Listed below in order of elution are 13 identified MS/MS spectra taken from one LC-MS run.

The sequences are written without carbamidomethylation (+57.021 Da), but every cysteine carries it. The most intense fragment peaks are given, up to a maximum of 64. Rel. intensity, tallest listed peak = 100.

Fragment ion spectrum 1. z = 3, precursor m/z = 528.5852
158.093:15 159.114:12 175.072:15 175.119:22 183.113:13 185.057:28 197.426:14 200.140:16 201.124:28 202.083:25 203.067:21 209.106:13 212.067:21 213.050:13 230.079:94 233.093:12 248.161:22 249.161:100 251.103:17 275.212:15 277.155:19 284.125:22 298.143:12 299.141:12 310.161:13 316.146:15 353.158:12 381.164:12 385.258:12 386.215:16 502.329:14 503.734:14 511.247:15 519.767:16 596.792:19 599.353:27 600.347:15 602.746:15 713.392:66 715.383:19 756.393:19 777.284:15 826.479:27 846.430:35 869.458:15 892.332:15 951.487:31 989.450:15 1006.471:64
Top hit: YLDSVCDNDNLKK, 0.99
Annotated peaks:
249.161,a2+
275.212,y2+
277.155,b2+
502.329,y4+
503.734,y8++
596.792,y10++
599.353,y5-H2O+
713.392,y6-H2O+
846.430,y7+
989.450,y8-NH3+
1006.471,y8+

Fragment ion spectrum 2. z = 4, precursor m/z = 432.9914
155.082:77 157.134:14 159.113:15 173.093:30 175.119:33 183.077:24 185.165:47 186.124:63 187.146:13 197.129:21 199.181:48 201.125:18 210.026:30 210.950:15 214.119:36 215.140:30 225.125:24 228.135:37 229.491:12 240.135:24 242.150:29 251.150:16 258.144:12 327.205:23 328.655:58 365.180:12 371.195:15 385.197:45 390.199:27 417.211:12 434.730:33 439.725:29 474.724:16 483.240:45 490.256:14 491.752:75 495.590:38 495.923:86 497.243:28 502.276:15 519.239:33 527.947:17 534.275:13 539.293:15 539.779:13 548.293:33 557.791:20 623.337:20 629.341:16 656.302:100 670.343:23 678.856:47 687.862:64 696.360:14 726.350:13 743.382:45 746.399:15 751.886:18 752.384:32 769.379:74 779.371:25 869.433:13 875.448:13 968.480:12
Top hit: ILQELEKEEVKNEK, 0.99
Annotated peaks:
199.181,a2+
258.144,y2-H2O+
371.195,int. LQE
390.199,y3+
502.276,y8++
539.293,y13+++
557.791,y9-H2O++
623.337,y10++
678.856,y11-H2O++
687.862,y11++
743.382,y12-NH3++
746.399,y6+
751.886,y12++
752.384,y12++ 13C
875.448,y7+

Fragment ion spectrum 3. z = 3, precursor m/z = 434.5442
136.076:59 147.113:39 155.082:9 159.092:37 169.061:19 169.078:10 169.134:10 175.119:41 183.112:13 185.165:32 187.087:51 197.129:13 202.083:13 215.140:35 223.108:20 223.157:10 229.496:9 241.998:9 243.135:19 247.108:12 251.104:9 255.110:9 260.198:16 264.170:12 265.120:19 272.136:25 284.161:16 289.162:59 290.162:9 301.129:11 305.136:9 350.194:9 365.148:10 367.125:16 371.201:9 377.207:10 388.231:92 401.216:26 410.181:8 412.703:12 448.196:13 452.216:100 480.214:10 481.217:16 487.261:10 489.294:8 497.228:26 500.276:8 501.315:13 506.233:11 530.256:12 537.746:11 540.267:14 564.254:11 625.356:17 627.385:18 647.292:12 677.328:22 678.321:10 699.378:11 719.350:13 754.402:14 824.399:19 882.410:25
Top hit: INSYFHYTEK, 0.90
Annotated peaks:
136.076,Imm-Y
147.113,y1+
377.207,y3+
412.703,y6++
537.746,y8++
540.267,y4+
677.328,y5+
824.399,y6+

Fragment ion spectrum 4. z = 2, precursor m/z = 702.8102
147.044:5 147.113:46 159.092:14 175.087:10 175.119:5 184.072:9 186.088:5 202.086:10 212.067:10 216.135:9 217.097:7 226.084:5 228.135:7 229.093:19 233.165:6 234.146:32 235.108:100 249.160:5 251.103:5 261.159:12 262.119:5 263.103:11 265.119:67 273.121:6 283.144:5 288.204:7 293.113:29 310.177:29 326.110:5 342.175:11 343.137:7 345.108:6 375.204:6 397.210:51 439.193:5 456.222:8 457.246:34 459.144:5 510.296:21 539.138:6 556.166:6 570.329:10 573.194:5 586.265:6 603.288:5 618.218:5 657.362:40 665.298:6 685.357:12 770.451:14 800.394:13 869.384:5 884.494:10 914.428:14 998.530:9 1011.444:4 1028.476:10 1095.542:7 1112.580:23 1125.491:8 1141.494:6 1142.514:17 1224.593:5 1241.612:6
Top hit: DFNNNDDIFYK, 0.99
Annotated peaks:
147.113,y1+
235.108,a2+
263.103,b2+
310.177,y2+
343.137,int. NNN
345.108,int. NDD
457.246,y3+
570.329,y4+
685.357,y5+
914.428,y7+
1011.444,y8-NH3+
1028.476,y8+
1125.491,y9-NH3+
1142.514,y9+
Looks chimeric with: YENNNIFIYSK, charge 2, m/z 702.85; its peaks: y2+ 234.146, b2+ 293.113, y3+ 397.210, y4+ 510.296, y5+ 657.362, y6+ 770.451, y7+ 884.494, y8+ 998.530, y9+ 1112.580, y10+ 1241.612

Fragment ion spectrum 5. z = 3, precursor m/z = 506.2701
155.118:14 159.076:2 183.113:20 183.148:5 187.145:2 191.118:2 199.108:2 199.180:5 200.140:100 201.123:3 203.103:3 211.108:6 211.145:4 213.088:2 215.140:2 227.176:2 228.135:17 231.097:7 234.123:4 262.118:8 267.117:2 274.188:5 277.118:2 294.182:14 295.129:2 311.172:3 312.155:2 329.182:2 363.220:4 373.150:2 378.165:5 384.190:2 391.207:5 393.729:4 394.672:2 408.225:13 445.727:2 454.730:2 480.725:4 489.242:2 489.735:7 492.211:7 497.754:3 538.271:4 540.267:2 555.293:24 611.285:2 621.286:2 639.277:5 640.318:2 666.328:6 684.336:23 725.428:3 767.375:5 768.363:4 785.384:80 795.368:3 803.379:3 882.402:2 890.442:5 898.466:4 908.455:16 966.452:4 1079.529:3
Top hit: LNPLLYYNHDVR, 0.99
Annotated peaks:
183.148,int. PL-CO
199.180,int. LL-CO
200.140,a2+
211.108,b2-NH3+
211.145,int. PL
227.176,int. LL
228.135,b2+
274.188,y2+
540.267,y8++
640.318,y5+
803.379,y6+
966.452,y7+
1079.529,y8+

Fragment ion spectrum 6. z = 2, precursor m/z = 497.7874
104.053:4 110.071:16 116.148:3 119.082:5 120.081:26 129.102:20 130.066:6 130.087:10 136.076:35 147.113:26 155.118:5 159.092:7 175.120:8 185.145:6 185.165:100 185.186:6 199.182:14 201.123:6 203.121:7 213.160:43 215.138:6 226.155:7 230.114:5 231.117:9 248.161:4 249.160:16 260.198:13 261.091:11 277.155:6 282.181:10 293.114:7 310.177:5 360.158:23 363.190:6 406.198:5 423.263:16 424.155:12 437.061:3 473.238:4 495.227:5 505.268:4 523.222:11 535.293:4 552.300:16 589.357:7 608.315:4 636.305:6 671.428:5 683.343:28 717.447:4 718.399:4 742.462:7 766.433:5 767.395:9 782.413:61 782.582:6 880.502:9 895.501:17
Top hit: VLVMEYIK, 0.99
Annotated peaks:
104.053,Imm-M
129.102,y1-H2O+
130.087,y1-NH3+
136.076,Imm-Y
147.113,y1+
185.165,a2+
203.121,int. VM-CO
213.160,b2+
231.117,int. VM
249.160,int. YI-CO
260.198,y2+
261.091,int. ME
277.155,int. YI
293.114,int. EY
360.158,int. VME
406.198,int. EYI
423.263,y3+
424.155,int. MEY
523.222,int. VMEY
552.300,y4+
683.343,y5+
782.413,y6+
895.501,y7+

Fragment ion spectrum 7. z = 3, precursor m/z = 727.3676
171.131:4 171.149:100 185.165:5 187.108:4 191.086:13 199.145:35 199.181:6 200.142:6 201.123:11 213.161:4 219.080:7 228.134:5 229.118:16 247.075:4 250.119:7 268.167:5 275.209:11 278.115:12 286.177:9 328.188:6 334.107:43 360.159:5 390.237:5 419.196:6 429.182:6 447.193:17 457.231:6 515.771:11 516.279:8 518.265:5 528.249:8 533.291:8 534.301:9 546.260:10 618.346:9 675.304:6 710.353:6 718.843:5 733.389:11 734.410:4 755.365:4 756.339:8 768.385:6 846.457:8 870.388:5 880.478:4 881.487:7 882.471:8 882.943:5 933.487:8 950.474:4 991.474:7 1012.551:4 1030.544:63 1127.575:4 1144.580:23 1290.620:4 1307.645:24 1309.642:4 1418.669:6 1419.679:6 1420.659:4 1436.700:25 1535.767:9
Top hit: VVSMDLVEYNPSLDEVDKK, 0.99
Annotated peaks:
171.149,a2+
185.165,int. LV-CO
187.108,y3-NH3++
191.086,int. SM-CO
199.145,b2+
201.123,int. SL
213.161,int. LV
219.080,int. SM
229.118,int. DL
247.075,int. MD
250.119,int. YN-CO
268.167,b3-H2O+
275.209,y2+
278.115,int. YN
286.177,b3+
328.188,int. DLV
334.107,int. SMD
360.159,int. MDL
390.237,y3+
447.193,int. SMDL
457.231,int. DLVE
515.771,y9++
618.346,y5+
718.843,y12++
768.385,y13++
846.457,y7+
933.487,y8+
991.474,y17++
1012.551,y9-H2O+
1030.544,y9+
1127.575,y10-NH3+
1144.580,y10+
1290.620,y11-NH3+
1307.645,y11+
1418.669,y12-H2O+
1419.679,y12-NH3+
1436.700,y12+
1535.767,y13+

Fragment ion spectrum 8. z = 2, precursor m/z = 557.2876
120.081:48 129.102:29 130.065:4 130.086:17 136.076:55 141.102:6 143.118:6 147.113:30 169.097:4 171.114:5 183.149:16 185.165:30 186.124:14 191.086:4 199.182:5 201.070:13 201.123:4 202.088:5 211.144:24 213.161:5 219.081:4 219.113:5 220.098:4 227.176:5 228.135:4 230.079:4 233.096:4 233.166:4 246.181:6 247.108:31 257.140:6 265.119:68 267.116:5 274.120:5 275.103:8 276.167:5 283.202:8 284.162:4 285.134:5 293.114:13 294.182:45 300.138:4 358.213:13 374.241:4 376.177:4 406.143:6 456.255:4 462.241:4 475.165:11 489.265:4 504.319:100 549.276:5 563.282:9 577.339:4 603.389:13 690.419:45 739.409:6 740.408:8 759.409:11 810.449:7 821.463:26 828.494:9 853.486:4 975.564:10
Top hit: EYMSVPIFK, 0.99
Annotated peaks:
120.081,Imm-F
129.102,y1-H2O+
130.086,y1-NH3+
136.076,Imm-Y
147.113,y1+
183.149,int. PI-CO
191.086,int. MS-CO
201.070,int. MS-H2O
211.144,int. PI
219.081,int. MS
265.119,a2+
275.103,b2-H2O+
284.162,int. SVP
293.114,b2+
294.182,y2+
358.213,int. PIF
406.143,b3-H2O+
504.319,y4+
603.389,y5+
690.419,y6+
821.463,y7+

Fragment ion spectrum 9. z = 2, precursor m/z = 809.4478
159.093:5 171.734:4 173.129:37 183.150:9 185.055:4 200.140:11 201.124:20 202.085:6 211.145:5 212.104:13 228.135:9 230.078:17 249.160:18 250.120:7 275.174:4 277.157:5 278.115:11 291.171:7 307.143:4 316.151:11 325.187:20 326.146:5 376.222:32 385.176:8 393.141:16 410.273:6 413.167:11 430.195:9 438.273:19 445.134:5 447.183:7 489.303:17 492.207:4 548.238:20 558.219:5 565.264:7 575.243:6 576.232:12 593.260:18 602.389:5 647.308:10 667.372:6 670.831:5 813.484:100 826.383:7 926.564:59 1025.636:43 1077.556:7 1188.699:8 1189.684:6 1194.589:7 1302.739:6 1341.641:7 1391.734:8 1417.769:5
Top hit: SLDNYVLPNIITQK, 0.99
Annotated peaks:
173.129,a2+
183.150,int. LP-CO
200.140,int. NI-CO
201.124,b2+
211.145,int. LP
212.104,int. PN
228.135,int. NI
230.078,int. DN
250.120,int. NY-CO
275.174,y2+
278.115,int. NY
316.151,b3+
325.187,int. LPN
376.222,y3+
393.141,int. DNY
413.167,b4-NH3+
430.195,b4+
438.273,int. LPNI
489.303,y4+
492.207,int. DNYV
565.264,a5+
575.243,b5-H2O+
576.232,b5-NH3+
593.260,b5+
602.389,y5+
813.484,y7+
926.564,y8+
1025.636,y9+
1188.699,y10+
1302.739,y11+
1417.769,y12+

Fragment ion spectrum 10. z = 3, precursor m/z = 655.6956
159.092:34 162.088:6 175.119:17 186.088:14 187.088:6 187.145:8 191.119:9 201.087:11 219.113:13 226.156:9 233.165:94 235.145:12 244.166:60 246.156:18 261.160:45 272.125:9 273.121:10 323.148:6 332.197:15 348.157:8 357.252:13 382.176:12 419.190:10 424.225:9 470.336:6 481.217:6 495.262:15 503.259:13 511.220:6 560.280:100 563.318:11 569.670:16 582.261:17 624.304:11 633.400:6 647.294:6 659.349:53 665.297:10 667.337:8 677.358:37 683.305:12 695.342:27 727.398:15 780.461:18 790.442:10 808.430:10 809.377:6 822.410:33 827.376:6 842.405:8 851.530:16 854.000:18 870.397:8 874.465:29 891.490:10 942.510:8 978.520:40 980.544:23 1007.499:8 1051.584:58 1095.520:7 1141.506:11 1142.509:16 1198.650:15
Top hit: KIEIENFISTINSTISR, 0.99
Annotated peaks:
175.119,y1+
563.318,y5+
659.349,y6-H2O+
677.358,y6+
727.398,b6+
790.442,y7+
874.465,b7+
891.490,y8+
978.520,y9+
Looks chimeric with: NAHSATTWSGQYVGGAEAR, charge 3, m/z 654.98; its peaks: b2+ 186.088, y2+ 246.156, b3+ 323.148, b5+ 481.217, y5+ 503.259, y6+ 560.280, b6+ 582.261, y8+ 822.410, b11+ 1141.506

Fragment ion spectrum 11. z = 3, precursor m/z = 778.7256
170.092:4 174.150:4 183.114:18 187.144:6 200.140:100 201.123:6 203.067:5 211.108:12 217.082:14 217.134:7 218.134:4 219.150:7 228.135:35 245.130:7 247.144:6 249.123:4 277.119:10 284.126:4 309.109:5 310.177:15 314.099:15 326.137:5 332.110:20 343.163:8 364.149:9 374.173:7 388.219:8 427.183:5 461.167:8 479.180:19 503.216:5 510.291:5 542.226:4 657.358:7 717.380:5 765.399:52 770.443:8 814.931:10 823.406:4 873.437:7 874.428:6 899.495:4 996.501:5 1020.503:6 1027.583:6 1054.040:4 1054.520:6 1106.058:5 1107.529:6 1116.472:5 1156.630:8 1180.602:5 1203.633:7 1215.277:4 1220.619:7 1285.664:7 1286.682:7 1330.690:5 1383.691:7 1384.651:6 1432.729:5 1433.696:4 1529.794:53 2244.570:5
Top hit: NLDSEFVPFEEKEIFSLYK, 0.99
Annotated peaks:
183.114,int. SL-H2O
200.140,a2+
201.123,int. SL
203.067,int. DS
211.108,b2-NH3+
217.082,int. SE
217.134,int. PF-CO
219.150,int. FV-CO
228.135,b2+
245.130,int. PF
247.144,int. FV
249.123,int. EF-CO
277.119,int. EF
310.177,y2+
314.099,int. DSE-H2O
326.137,b3-NH3+
332.110,int. DSE
343.163,b3+
364.149,int. SEF
374.173,int. PFE
479.180,int. DSEF
503.216,int. PFEE
510.291,y4+
657.358,y5+
765.399,y12++
770.443,y6+
814.931,y13++
899.495,y7+
996.501,y16++
1027.583,y8+
1156.630,y9+
1285.664,y10+
1432.729,y11+
1529.794,y12+

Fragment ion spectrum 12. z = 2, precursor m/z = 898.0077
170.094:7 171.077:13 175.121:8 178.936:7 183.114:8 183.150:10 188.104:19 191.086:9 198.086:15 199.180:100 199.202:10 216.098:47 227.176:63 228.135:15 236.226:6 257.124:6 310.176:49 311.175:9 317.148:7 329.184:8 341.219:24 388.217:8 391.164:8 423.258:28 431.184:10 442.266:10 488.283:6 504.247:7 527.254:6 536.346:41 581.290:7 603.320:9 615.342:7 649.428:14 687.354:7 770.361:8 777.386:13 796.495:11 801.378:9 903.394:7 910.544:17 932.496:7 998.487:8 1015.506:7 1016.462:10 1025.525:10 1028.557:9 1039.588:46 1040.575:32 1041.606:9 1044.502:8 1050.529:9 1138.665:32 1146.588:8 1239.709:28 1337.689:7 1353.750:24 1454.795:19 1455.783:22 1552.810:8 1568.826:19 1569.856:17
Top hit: ILNTNTVENFILLYK, 0.99
Annotated peaks:
188.104,int. NT-CO
198.086,int. NT-H2O
199.180,a2+
216.098,int. NT
227.176,b2+
228.135,int. LN
310.176,y2+
317.148,int. TNT
329.184,int. LNT
341.219,b3+
391.164,int. ENF
423.258,y3+
442.266,b4+
504.247,int. ENFI
536.346,y4+
649.428,y5+
796.495,y6+
910.544,y7+
1039.588,y8+
1138.665,y9+
1146.588,b10+
1239.709,y10+
1353.750,y11+
1454.795,y12+
1568.826,y13+

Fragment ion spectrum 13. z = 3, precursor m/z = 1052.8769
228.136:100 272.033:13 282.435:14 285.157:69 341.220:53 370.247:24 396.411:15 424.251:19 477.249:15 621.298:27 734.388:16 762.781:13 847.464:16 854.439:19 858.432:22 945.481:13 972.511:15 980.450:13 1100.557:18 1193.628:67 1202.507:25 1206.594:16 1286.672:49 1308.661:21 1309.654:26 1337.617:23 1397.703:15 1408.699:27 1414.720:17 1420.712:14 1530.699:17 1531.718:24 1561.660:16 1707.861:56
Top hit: NLITVDDPYIQSHFVQPNLDILGSWGSK, 0.90
Annotated peaks:
228.136,b2+
341.220,b3+
424.251,b4-H2O+
477.249,y4+
621.298,y6+
734.388,y7+
847.464,y8+
945.481,y9-NH3+
1193.628,y21++
1286.672,y12+
1308.661,y23++
1397.703,y13-NH3+
1408.699,y25++
1414.720,y13+

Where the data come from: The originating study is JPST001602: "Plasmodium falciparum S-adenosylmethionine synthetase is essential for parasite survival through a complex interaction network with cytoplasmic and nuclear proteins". Sample conditions: organism: Plasmodium falciparum; strain: NF54; extract: streptavidin pull-down of biotinylated proteins; method: nanoLC-MS/MS Orbitrap Exploris 480 DDA positive mode. Proteolytic enzyme: trypsin. Fragmentation was done with HCD.